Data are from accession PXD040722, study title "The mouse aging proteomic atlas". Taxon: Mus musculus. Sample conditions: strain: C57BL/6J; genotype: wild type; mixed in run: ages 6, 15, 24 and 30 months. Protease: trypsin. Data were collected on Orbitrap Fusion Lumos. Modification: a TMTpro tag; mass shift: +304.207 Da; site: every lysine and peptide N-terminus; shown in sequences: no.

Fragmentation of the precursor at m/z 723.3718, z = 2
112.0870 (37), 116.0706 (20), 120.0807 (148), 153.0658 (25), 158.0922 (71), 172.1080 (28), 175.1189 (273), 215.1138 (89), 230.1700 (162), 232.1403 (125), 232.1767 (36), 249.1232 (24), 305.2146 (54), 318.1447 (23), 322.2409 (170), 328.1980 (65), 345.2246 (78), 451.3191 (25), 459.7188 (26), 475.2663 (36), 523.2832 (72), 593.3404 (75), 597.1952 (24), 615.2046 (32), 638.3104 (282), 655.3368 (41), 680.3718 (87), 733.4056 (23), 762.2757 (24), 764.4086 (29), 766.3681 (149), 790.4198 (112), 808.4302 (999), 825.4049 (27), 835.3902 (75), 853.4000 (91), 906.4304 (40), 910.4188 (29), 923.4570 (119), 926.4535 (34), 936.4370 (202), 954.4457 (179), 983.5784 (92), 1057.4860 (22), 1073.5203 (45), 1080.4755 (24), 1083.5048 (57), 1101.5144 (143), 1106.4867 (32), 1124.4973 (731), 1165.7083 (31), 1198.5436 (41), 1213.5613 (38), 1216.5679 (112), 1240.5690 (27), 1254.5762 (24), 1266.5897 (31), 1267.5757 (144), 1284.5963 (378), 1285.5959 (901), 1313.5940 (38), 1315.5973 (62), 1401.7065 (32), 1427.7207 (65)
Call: W(+31.99)DQSTFIGR
Match probability: 0.65
Competing matches: W(+31.99)DQSTFLGR (0.25)
Assigned peaks, assuming the first: 112.0870 (immonium R-NH3); 120.0807 (immonium F); 158.0922 (y1-NH3); 175.1189 (y1); 215.1138 (y2-NH3); 232.1403 (y2); 249.1232 (internal TF); 305.2146 (intact tag); 328.1980 (y3-NH3); 345.2246 (y3); 475.2663 (y4-NH3); 523.2832 (b1); 593.3404 (y5); 638.3104 (b2); 680.3718 (y6); 766.3681 (b3); 790.4198 (y7-H2O); 808.4302 (y7); 825.4049 (a4); 835.3902 (b4-H2O); 853.4000 (b4); 906.4304 (y8-NH3); 923.4570 (y8); 926.4535 (a5); 936.4370 (b5-H2O); 954.4457 (b5); 1073.5203 (a6); 1083.5048 (b6-H2O); 1101.5144 (b6)